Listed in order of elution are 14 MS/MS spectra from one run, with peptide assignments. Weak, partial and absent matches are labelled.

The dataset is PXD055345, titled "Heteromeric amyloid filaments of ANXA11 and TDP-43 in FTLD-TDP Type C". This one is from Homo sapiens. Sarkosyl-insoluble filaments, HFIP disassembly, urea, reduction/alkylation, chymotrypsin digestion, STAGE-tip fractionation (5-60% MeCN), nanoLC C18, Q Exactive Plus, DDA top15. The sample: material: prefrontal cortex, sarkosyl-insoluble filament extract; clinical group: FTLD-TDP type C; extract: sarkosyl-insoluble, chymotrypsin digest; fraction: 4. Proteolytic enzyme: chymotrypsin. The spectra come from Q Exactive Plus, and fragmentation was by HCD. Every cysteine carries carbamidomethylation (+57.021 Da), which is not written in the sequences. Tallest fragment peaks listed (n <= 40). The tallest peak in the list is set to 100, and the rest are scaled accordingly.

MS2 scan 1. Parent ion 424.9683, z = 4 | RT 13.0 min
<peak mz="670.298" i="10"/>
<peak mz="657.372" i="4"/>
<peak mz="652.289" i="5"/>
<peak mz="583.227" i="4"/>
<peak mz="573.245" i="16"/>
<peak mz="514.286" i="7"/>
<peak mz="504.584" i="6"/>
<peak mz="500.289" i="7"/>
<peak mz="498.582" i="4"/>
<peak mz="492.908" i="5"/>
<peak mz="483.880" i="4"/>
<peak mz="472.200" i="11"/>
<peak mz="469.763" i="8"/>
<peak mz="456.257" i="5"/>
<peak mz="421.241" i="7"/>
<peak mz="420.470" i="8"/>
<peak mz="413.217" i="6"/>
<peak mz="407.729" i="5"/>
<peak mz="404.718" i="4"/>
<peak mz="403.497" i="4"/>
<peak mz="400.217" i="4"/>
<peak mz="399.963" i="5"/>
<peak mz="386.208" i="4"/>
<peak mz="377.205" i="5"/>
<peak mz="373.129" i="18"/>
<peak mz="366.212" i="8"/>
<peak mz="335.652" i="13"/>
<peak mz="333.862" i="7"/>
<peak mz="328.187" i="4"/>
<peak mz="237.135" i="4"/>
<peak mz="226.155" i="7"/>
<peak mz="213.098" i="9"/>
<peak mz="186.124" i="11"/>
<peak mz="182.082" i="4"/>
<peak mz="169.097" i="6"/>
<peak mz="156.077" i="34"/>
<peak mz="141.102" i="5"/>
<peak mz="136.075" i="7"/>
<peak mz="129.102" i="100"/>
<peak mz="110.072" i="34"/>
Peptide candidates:
1. GKTGRVDKNAPTVCGH (99%)
Explained peaks: immonium H (110.072), y1 (156.077), b2-NH3 (169.097), b2 (186.124), y2 (213.098), y6^2 (335.652), y3 (373.129), precursor-H2O^4 (420.470), b9-H2O^2 (469.763), y4 (472.200), b5 (500.289), y14^3 (504.584), b10^2 (514.286), y5 (573.245), y6-H2O (652.289), y6 (670.298)

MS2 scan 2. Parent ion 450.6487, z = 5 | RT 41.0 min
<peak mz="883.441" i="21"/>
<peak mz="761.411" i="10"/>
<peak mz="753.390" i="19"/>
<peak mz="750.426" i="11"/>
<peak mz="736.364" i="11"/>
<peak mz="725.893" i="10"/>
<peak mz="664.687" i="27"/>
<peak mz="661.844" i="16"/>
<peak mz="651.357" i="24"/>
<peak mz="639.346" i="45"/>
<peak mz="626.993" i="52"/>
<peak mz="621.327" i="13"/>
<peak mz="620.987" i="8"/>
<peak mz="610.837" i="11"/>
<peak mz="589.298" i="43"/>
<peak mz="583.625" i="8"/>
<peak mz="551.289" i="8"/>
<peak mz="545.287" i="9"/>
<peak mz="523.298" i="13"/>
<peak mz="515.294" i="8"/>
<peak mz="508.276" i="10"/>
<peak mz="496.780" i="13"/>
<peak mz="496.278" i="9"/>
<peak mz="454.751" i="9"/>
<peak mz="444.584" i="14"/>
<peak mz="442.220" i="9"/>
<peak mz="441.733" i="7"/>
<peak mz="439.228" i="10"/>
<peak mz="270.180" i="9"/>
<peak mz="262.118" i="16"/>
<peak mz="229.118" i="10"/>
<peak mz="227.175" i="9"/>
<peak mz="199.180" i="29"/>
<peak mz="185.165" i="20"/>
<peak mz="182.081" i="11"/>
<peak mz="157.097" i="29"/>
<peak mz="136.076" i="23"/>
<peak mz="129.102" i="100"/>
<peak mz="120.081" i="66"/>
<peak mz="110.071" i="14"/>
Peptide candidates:
1. VGVILDEAKGKNDGTVQGRKY as its M+2 isotope (99%)
Explained peaks: a2 (129.102), immonium Y (136.076), b2 (157.097), y1 (182.081), IL-CO internal (199.180), IL internal (227.175), LD internal (229.118), GVI internal (270.180), y8^2 (454.751), y4 (523.298), y16^3 (589.298), y17^3 (626.993), y5 (651.357), y12^2 (661.844), y18^3 (664.687), y13^2 (725.893), y6 (750.426), y14^2 (761.411), y16^2 (883.441)

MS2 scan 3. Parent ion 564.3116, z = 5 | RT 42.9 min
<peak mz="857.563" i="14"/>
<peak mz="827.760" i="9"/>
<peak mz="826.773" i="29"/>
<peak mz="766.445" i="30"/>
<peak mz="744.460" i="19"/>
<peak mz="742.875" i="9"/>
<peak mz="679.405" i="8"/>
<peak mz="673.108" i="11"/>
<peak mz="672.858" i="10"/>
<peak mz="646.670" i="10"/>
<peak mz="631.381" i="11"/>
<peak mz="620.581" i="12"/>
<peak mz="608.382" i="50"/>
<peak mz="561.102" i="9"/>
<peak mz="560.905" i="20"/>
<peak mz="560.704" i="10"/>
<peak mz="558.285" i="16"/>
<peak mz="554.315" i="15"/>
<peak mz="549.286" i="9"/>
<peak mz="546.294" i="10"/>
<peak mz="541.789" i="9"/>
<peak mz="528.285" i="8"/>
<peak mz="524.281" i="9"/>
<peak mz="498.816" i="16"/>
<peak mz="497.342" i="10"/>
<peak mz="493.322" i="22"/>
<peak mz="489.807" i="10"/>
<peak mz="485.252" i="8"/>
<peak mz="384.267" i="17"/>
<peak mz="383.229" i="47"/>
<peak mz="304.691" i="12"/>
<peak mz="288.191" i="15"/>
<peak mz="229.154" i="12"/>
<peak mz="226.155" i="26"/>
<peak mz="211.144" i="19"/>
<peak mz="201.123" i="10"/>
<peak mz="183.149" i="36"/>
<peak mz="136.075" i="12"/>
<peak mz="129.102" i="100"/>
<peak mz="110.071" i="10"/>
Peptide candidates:
1. KPLPGRTAASGAAGDKDTKDISAPKPGPL as its M+1 isotope (90%)
Explained peaks: y2-H2O (211.144), b2 (226.155), y2 (229.154), y6^2 (304.691), y4 (383.229), b5 (493.322), b12^2 (554.315), precursor-NH3^5 (560.704), precursor-NH3^5 M+1 (560.905), precursor-NH3^5 M+2 (561.102), y6 (608.382), b20^3 (646.670), y7 (679.405), y8 (766.445), y26^3 (826.773)

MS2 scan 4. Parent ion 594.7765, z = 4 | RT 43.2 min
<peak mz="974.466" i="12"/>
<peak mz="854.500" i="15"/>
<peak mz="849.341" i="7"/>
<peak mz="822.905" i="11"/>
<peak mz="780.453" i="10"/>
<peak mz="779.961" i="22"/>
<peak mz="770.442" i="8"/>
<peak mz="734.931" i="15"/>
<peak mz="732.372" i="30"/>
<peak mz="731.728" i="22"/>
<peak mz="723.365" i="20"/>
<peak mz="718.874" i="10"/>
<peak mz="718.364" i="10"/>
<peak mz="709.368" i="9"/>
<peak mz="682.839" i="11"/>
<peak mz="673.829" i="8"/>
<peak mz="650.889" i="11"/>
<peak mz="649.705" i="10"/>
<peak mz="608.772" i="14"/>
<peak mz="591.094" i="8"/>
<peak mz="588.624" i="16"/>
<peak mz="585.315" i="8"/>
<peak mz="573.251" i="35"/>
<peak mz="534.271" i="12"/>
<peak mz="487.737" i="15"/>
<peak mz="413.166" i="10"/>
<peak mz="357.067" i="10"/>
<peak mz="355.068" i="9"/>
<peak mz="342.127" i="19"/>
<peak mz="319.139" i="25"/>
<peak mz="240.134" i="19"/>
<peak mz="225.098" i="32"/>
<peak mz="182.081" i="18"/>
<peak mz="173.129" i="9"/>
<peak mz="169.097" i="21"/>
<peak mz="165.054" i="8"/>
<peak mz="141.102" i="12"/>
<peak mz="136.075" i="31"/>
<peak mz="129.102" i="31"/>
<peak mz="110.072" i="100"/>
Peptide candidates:
1. SHHPQMMPAAGAAGGPGSRPPGGSY as its M+1 isotope (90%)
Explained peaks: immonium H (110.072), immonium Y (136.075), y1 (182.081), b2 (225.098), PAA internal (240.134), y10^2 (487.737), b11^2 (573.251), b12^2 (608.772), b7 (849.341), y10 (974.466)

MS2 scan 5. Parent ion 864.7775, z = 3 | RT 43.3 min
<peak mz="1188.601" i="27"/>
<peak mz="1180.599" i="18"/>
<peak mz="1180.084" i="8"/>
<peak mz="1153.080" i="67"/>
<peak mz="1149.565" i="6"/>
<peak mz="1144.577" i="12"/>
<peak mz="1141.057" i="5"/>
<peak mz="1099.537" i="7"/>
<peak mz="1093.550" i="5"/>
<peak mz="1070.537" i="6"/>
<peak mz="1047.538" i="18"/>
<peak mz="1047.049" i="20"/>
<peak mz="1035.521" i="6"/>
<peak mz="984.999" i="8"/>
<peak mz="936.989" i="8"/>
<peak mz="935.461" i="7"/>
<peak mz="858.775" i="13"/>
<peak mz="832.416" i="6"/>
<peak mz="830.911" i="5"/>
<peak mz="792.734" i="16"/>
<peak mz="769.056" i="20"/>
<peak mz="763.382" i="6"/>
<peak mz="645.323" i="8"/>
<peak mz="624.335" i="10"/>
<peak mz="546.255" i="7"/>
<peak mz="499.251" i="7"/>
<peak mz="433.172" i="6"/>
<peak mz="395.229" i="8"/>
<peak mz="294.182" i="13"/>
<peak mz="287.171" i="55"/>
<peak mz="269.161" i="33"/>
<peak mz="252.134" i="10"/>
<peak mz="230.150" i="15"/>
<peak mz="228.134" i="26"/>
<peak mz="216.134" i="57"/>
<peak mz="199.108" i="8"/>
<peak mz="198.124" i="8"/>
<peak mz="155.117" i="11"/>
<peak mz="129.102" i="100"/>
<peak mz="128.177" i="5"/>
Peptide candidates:
1. SKAPDGYIVKSQHSGNAQVTQTKF as its M+1 isotope (90%)
Explained peaks: b2-H2O (198.124), b2-NH3 (199.108), b2 (216.134), QV internal (228.134), TK internal (230.150), b3-H2O (269.161), b3 (287.171), y2 (294.182), y3 (395.229), PDGY internal (433.172), b5 (499.251), PDGYI internal (546.255), y5 (624.335), PDGYIV internal (645.323), y21^3 (769.056), y22^3 (792.734), y15^2 (830.911), b8 (832.416), precursor-NH3^3 (858.775), y17^2 (936.989), y19^2 (1047.049), y10 (1093.550), b22-NH3^2 (1141.057), y21-NH3^2 (1144.577), b22^2 (1149.565), y21^2 (1153.080), y22-NH3^2 (1180.084), y11 (1180.599), y22^2 (1188.601)

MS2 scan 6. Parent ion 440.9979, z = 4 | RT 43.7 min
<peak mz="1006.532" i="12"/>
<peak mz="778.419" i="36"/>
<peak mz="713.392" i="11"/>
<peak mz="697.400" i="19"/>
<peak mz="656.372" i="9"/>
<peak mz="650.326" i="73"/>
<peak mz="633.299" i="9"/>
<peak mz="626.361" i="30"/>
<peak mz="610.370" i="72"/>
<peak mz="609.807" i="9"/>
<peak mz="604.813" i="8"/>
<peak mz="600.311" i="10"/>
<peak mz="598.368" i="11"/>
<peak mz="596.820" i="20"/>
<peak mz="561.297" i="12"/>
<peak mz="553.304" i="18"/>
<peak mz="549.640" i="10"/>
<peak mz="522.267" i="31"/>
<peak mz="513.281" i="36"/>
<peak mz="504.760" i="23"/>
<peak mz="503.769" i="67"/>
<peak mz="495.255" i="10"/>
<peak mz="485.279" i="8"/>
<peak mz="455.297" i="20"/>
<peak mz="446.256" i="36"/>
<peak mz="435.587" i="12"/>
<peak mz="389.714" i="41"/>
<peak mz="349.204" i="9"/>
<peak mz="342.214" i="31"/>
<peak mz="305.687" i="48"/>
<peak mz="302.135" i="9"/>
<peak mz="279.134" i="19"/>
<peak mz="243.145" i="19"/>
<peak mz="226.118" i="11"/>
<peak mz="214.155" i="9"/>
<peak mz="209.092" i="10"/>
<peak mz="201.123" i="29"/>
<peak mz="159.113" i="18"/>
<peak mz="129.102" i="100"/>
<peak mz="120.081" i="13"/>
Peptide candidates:
1. NKVINSVDIKQSRPY (99%)
Explained peaks: b2-NH3 (226.118), b2 (243.145), y2 (279.134), SVD internal (302.135), b3 (342.214), y6^2 (389.714), y7^2 (446.256), b4 (455.297), y8-NH3^2 (495.255), y8^2 (503.769), y4 (522.267), y14^3 (549.640), y9^2 (553.304), y10^2 (596.820), y5-NH3 (633.299), y5 (650.326), b6 (656.372), y6 (778.419), y8 (1006.532)

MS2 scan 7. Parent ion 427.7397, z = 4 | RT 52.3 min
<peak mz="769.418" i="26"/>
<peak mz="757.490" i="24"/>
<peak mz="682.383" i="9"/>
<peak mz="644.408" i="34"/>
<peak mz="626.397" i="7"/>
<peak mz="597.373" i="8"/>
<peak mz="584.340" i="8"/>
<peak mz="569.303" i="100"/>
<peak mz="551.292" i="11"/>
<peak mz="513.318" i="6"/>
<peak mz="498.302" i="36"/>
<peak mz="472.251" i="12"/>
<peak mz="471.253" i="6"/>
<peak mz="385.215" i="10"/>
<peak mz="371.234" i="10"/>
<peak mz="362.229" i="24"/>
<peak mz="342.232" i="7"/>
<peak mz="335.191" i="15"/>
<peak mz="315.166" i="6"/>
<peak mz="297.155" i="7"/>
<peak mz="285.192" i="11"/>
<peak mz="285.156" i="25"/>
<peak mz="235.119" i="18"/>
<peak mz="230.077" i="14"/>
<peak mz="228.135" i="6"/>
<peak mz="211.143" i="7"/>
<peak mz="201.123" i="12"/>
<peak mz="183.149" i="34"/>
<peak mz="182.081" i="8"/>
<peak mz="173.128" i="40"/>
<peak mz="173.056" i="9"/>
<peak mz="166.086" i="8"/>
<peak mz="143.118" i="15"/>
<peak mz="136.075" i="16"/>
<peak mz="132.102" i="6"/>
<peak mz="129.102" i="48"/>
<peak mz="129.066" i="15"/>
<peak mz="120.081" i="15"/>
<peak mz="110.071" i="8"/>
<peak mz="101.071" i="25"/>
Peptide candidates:
1. GALKGAVDGGLSIPHSTK (90%)
Explained peaks: a2 (101.071), immonium H (110.071), b2 (129.066), y1-H2O (129.102), DG internal (173.056), LS-CO internal (173.128), IP-CO internal (183.149), LS internal (201.123), IP internal (211.143), y6^3 (228.135), DGG internal (230.077), PH internal (235.119), y5^2 (285.156), GGLS internal (315.166), y3 (335.191), b9^2 (385.215), y4 (472.251), b6 (498.302), y5-H2O (551.292), y5 (569.303), b7 (597.373), y6 (682.383), b9 (769.418)

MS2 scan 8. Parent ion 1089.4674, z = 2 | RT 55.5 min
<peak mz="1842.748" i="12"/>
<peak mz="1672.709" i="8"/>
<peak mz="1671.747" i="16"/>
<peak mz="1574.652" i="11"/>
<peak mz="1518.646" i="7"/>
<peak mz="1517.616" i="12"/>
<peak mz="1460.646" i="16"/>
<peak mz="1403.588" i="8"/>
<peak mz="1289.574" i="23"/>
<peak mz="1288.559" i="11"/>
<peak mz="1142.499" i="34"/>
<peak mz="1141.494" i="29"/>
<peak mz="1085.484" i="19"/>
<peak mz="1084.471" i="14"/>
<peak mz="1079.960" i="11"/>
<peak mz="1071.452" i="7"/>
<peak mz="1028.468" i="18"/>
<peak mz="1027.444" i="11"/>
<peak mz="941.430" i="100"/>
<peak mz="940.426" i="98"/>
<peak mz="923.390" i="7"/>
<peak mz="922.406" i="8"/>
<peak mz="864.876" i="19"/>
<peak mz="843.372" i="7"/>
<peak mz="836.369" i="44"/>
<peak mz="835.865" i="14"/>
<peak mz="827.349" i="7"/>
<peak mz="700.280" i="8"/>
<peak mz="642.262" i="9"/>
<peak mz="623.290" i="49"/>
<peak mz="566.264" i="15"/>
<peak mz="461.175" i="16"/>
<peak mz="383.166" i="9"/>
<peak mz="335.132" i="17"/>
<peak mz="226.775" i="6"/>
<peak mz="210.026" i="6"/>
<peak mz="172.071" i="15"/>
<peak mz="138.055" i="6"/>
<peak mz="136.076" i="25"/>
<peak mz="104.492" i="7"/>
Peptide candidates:
1. NGYGGGPGGGN(+0.98)FGGSPGYGGGRGGY as its M+1 isotope (75%)
2. NGYGGGPGGGNFGGSPGYGGGRGGY as its M+2 isotope (15%)
The 1 Da shift has two readings: isotope or deamidation.
Explained peaks, taking the likeliest candidate: immonium Y (136.076), b2 (172.071), b3 (335.132), y6 (566.264), y7 (623.290), b8-H2O (642.262), b9-NH3 (700.280), y19-H2O^2 (827.349), y19^2 (836.369), y9 (843.372), y20^2 (864.876), y10-NH3 (923.390), y10 (940.426), y10 M+1 (941.430), y11 (1027.444), precursor-H2O^2 (1079.960), y12 (1084.471), y13 (1141.494), y13 M+1 (1142.499), y14 (1288.559), y15 (1403.588), y16 (1460.646), y17 (1517.616), y18 (1574.652), y19 (1671.747), y22 (1842.748)

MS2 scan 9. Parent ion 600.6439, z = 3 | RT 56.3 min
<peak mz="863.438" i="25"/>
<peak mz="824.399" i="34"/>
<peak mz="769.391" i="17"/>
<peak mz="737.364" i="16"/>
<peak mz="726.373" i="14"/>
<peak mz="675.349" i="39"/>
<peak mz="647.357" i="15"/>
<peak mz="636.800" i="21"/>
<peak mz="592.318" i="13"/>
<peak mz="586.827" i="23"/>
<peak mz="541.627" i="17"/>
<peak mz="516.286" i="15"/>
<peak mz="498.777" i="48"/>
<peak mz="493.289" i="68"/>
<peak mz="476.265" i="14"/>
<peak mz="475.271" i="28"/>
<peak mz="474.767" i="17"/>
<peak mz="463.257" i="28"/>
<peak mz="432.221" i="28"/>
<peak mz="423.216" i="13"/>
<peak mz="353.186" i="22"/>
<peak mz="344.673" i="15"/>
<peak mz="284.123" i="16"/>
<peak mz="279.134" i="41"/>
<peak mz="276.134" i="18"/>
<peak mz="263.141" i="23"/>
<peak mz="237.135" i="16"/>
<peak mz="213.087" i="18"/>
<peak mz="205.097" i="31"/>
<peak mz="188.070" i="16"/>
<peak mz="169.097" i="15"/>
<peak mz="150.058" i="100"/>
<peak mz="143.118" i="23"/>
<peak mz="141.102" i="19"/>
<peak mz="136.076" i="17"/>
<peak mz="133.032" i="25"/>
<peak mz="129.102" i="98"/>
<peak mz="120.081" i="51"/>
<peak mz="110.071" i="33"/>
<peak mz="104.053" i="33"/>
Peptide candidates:
1. KQVHPDTGISSKAMGIM (90%)
Explained peaks: immonium M (104.053), immonium H (110.071), b2-H2O^2 (120.081), y1 (150.058), PD internal (213.087), VH internal (237.135), y2 (263.141), b6-NH3^2 (344.673), b6^2 (353.186), b8-H2O^2 (423.216), b8^2 (432.221), b4-H2O (475.271), b4-NH3 (476.265), b4 (493.289), y7 (737.364), b15^2 (769.391), y8 (824.399), b8 (863.438)

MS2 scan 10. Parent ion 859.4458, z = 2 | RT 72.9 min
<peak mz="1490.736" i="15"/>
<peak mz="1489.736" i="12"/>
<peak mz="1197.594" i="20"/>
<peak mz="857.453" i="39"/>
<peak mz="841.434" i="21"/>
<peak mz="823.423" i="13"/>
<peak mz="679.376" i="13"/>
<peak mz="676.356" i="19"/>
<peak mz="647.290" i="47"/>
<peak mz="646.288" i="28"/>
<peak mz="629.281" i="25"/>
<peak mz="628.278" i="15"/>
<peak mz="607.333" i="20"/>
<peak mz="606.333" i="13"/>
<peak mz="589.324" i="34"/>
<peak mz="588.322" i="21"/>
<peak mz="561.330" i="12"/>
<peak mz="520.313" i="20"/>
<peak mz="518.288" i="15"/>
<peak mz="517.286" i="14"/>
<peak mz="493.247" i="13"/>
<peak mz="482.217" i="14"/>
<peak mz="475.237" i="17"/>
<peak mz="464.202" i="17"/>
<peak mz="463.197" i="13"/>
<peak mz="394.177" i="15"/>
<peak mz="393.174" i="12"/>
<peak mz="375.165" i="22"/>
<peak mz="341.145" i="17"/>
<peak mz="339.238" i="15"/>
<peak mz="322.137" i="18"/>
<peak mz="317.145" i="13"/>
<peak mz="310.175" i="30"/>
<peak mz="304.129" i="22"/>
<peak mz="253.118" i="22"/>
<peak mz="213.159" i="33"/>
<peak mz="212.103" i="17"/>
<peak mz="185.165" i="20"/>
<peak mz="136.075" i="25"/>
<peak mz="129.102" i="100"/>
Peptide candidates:
1. KVMAAENIPENPLKY as its M+1 isotope (70%)
2. KVMAAENIPEN(+0.98)PLKY (5%)
3. none of these (25%)
The 1 Da shift has two readings: isotope or deamidation.
Explained peaks, taking the likeliest candidate: immonium Y (136.075), y2 (310.175), y4 (520.313), b8 (857.453), b11 (1197.594), y13 (1489.736), y13 M+1 (1490.736)

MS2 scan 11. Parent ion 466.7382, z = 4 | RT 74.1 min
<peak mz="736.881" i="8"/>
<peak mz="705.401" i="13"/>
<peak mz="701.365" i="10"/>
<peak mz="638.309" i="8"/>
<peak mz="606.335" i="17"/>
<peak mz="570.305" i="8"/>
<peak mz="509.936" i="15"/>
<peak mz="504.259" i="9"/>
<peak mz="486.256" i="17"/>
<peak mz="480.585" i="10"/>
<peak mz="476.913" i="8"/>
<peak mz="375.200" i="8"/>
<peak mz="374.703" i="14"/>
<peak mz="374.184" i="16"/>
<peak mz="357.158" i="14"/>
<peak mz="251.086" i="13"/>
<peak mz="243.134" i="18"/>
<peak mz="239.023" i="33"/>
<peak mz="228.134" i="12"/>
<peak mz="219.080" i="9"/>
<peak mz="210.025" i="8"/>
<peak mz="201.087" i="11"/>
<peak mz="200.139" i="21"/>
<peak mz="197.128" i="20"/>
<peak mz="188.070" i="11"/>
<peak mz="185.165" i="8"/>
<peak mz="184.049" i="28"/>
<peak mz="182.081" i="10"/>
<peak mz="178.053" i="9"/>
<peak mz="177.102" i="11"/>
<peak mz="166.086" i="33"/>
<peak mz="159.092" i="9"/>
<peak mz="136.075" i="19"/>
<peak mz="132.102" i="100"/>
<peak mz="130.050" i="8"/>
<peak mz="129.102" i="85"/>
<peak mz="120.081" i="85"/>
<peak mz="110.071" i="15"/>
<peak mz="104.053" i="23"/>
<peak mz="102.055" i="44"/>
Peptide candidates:
1. KMNPPKFSKVEDMAEL (60%)
2. none of these (40%)
Explained peaks: immonium E (102.055), immonium M (104.053), immonium F (120.081), y1 (132.102), y2-H2O (243.134), b3-NH3 (357.158), b3 (374.184), b12^2 (701.365), y13-H2O^2 (736.881)

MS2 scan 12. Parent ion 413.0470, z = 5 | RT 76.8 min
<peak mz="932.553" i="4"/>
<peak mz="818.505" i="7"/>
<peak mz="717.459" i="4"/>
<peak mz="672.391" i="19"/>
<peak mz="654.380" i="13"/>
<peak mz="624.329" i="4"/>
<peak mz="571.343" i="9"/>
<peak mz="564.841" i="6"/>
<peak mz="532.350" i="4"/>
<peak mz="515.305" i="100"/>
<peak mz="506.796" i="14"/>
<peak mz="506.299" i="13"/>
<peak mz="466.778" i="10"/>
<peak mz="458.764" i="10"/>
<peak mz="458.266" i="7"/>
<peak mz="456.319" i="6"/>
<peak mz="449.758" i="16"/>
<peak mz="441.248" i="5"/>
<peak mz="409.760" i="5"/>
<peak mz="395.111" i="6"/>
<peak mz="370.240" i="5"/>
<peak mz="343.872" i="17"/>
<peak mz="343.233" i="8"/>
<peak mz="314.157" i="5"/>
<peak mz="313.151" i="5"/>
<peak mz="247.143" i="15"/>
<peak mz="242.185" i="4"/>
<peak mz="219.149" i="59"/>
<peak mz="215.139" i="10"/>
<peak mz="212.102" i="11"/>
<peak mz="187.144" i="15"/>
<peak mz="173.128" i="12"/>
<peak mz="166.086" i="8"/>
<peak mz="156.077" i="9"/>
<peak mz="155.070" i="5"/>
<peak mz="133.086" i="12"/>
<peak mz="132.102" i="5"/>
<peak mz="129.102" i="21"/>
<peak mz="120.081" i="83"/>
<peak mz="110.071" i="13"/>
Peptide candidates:
1. KLTLDTIFVPNTGKKSGKL as its M+1 isotope (99%)
Explained peaks: immonium F (120.081), y1 (132.102), LT-CO internal (187.144), PN internal (212.102), LT internal (215.139), FV-CO internal (219.149), b2 (242.185), FV internal (247.143), PNT internal (313.151), b3 (343.233), y10^3 (343.872), y8^2 (409.760), b4 (456.319), b8-NH3^2 (458.266), b8-NH3^2 M+1 (458.764), b8^2 (466.778), y10-H2O^2 (506.299), y10-NH3^2 (506.796), y10^2 (515.305), y5 (532.350), b10^2 (564.841), b5 (571.343), b6-H2O (654.380), b6 (672.391), y7 (717.459), y8 (818.505)

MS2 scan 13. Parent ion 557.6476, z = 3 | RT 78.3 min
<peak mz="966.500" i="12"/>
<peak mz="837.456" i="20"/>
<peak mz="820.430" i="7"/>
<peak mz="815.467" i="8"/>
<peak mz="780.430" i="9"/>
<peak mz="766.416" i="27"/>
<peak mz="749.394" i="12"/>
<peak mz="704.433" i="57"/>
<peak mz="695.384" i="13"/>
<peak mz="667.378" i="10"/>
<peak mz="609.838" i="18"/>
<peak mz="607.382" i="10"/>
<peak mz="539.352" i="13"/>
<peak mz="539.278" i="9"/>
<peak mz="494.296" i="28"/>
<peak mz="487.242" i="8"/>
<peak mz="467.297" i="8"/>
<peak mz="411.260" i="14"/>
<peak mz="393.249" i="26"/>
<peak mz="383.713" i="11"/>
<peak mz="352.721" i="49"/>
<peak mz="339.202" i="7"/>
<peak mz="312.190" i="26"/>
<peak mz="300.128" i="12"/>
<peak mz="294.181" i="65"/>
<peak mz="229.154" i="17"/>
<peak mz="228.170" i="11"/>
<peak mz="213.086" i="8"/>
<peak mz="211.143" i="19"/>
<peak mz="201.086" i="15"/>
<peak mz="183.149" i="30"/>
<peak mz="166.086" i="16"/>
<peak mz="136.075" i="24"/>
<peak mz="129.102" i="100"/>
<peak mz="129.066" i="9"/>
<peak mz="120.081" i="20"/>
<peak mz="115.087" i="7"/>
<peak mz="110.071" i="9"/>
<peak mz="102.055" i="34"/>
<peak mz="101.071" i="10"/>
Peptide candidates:
1. NGQKPLGAAEPITVKF as its M+1 isotope (99%)
Explained peaks: immonium Q (101.071), immonium E (102.055), immonium F (120.081), GA internal (129.066), y1 (166.086), PL-CO internal (183.149), AE internal (201.086), PL internal (211.143), VK internal (228.170), y2 (294.181), b3 (300.128), PIT internal (312.190), PLGA internal (339.202), y6^2 (352.721), b8^2 (383.713), y3 (393.249), PITV internal (411.260), QKPL internal (467.297), y4 (494.296), PLGAAE internal (539.278), PITVK internal (539.352), y5 (607.382), b7 (695.384), y6 (704.433), b8-NH3 (749.394), b8 (766.416), y7-H2O (815.467), b9-NH3 (820.430), b9 (837.456), b10 (966.500)

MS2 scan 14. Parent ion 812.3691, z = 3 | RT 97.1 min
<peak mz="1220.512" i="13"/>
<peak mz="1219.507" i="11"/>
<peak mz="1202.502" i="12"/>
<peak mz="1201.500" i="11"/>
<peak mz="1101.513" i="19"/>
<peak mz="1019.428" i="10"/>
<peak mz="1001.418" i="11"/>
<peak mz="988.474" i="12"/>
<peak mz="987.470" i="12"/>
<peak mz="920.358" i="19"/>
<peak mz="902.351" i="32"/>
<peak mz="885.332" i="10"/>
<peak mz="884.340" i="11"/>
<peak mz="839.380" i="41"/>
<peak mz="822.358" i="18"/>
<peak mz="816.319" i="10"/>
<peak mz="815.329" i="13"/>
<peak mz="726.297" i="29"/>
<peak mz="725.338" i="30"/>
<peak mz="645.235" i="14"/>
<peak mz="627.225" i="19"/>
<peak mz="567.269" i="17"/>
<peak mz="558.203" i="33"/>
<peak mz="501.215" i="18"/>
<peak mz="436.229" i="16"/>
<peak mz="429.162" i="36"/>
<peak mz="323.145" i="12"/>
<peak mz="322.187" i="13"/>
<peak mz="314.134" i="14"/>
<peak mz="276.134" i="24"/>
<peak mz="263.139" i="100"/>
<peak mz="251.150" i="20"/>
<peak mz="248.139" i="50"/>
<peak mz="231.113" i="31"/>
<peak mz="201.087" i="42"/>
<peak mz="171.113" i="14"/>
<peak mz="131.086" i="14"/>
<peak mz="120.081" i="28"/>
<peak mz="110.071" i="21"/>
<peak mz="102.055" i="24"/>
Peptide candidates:
1. QFPTDDESVAEINGTMNAHLPF as its M+2 isotope (60%)
2. QFPTDDESVAEIN(+0.98)GTMNAHLPF as its M+1 isotope (30%)
The 1 Da shift has two readings: isotope or deamidation.
Explained peaks, taking the likeliest candidate: immonium E (102.055), immonium H (110.071), immonium F (120.081), VA internal (171.113), AE internal (201.087), a2 (248.139), HL internal (251.150), y2 (263.139), b2 (276.134), PTD internal (314.134), AHL internal (322.187), NAH internal (323.145), PTDD internal (429.162), NAHL internal (436.229), PTDDE internal (558.203), PTDDES internal (645.235), b8-H2O (902.351), b8 (920.358), y9 (987.470), y9 M+1 (988.474), b9-H2O (1001.418), b9 (1019.428), y10 (1101.513), b11-H2O (1201.500), b11-H2O M+1 (1202.502), b11 (1219.507), b11 M+1 (1220.512)